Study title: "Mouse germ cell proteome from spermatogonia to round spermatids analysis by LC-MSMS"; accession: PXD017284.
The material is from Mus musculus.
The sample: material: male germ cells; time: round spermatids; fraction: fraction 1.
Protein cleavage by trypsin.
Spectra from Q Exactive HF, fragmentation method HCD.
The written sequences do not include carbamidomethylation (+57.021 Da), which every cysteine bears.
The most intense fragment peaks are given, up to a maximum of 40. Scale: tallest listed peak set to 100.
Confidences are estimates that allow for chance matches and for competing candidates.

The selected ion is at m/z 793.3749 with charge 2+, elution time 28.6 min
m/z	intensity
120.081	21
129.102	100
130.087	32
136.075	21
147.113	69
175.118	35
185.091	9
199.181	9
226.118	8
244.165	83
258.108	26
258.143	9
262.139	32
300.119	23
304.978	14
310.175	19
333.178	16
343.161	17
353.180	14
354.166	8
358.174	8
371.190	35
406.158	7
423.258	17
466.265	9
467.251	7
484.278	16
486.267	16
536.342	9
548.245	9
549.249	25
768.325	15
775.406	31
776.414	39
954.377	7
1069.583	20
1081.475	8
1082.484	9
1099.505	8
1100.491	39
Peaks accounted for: 129.10: y1-H2O | 147.11: y1 | 1100.49: y10 | 130.09: y1-NH3 | 262.14: y2 | 549.25: y5 | 120.08: immonium F | 136.08: immonium Y | 333.18: y3 | 486.27: b5 | 1082.48: y10-H2O | 358.17: internal-TGQA | 226.12: internal-APG
Call: KTGQAPGFSYTDAN[+0.9840]K
P(correct): 0.90
Modified residues: deamidation on N14
Molecular formula: C69H104N18O25
Theoretical neutral mass: 1584.7420 Da
Bonds covered: 5 of 14
Order not shown by the fragments: K1-A5, P6-Y10, T11-D12